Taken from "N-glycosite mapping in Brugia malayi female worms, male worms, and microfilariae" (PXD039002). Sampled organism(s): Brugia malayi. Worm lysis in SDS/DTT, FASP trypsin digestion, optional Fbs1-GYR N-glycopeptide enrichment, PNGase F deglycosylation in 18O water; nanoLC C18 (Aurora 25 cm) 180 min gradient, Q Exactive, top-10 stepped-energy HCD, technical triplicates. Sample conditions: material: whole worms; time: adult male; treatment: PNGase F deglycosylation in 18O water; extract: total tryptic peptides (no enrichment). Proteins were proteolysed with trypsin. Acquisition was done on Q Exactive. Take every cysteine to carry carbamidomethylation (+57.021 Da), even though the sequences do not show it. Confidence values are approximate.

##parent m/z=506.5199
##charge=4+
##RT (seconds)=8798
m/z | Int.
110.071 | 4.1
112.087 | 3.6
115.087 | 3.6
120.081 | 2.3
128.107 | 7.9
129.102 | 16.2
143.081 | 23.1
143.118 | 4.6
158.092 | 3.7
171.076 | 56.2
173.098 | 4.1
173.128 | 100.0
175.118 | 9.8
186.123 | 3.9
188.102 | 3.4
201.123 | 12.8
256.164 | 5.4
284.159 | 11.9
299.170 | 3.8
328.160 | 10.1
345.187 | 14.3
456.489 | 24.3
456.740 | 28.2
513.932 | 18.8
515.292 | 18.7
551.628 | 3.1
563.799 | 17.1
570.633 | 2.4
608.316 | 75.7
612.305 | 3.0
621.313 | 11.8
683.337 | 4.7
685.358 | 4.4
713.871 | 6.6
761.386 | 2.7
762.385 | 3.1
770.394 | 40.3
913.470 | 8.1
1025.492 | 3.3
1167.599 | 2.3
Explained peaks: y(1) 175.118; y(3) 345.187; y(3)++ 173.098; y(5) 515.292; y(9) 913.470; y(11)++ 563.799; y(12)++ 621.313; y(13)++ 685.358; y(14)++ 713.871; y(15)++ 770.394; y(15)+++ 513.932; y(16)+++ 551.628; y(17)+++ 570.633; y(18)+++ 608.316; y(18)++++ 456.489; b(2) 201.123; y(1)-NH3 158.092; y(3)-NH3 328.160; y(6)-H2O 612.305; y(15)-H2O++ 761.386; a(2) 173.128; int. P[Oxidation]G-CO 143.081; int. P[Oxidation]G 171.076; int. GK 186.123; int. IP[Oxidation]G 284.159; int. P[Oxidation]GK 299.170; R-NH3 immonium 112.087; y(18)++++ isotope 456.740
Best candidate: SIP[Oxidation]GLP[Oxidation]GKDGRP[Oxidation]GLDGLP[Oxidation]GR
Probability: 0.70
Measured neutral mass: 2022.050 Da